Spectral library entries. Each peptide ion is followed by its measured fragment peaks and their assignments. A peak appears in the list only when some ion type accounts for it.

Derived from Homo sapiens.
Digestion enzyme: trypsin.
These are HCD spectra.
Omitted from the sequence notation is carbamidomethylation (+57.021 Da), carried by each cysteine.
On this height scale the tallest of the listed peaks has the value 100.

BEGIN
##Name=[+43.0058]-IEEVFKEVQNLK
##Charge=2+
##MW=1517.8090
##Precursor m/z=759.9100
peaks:
mz[120.081]=59 Imm-F
mz[129.102]=100 a1
mz[130.087]=26 y1-17
mz[147.112]=31 y1
mz[157.097]=47 b1
mz[259.093]=36 internal EE
mz[260.197]=21 y2
mz[276.171]=16 internal FK
mz[286.139]=38 b2
mz[358.160]=6 internal EEV
mz[374.240]=14 y3
mz[415.182]=24 b3
mz[485.271]=6 y4-17
mz[503.291]=6 y8^2
mz[514.253]=6 b4
mz[601.366]=16 y5
mz[730.401]=17 y6
mz[858.495]=21 y7
mz[1005.572]=23 y8
END
Certainty: 0.99

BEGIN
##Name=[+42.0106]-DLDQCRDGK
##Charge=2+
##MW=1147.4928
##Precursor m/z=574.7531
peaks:
mz[101.071]=4 Imm-Q
mz[129.102]=9 y1-18
mz[130.049]=10 a1
mz[130.086]=7 y1-17
mz[147.113]=9 y1
mz[201.124]=20 internal LD-28
mz[204.134]=26 y2
mz[229.118]=6 internal LD
mz[243.134]=100 a2
mz[253.118]=14 b2-18
mz[271.129]=19 b2
mz[382.179]=14 y6^2
mz[386.157]=8 b3
mz[439.694]=21 y7^2
mz[475.268]=6 y4
mz[496.234]=26 y8^2
mz[565.747]=46 precursor-18^2
mz[635.294]=24 y5
mz[746.328]=10 y6-17
mz[763.353]=25 y6
mz[860.377]=6 y7-18
mz[861.352]=12 y7-17
mz[878.378]=89 y7
mz[945.370]=18 b7
mz[1002.405]=6 b8
END
Certainty: 0.99

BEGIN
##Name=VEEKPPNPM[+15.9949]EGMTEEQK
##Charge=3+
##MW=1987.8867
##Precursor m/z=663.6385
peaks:
mz[129.103]=66 y1-18
mz[130.087]=8 y1-17
mz[147.113]=17 y1
mz[201.124]=100 a2
mz[212.104]=15 internal PN
mz[229.119]=54 b2
mz[245.096]=17 internal PM[+15.9949]
mz[257.161]=18 y2-18
mz[258.146]=33 y2-17
mz[275.171]=14 y2
mz[309.157]=54 internal PPN
mz[386.205]=15 y3-18
mz[598.253]=25 y10^2
mz[634.307]=19 y5
mz[720.329]=53 y13-64^2
mz[743.330]=7 y13-18^2
mz[752.328]=57 y13^2
mz[794.405]=24 b7
mz[822.370]=40 y7
mz[871.900]=7 y15-18^2
mz[933.399]=7 y8-18
mz[951.412]=24 y8
mz[1034.450]=7 y9-64
mz[1131.505]=21 y10-64
mz[1195.494]=15 y10
END
Certainty: 0.99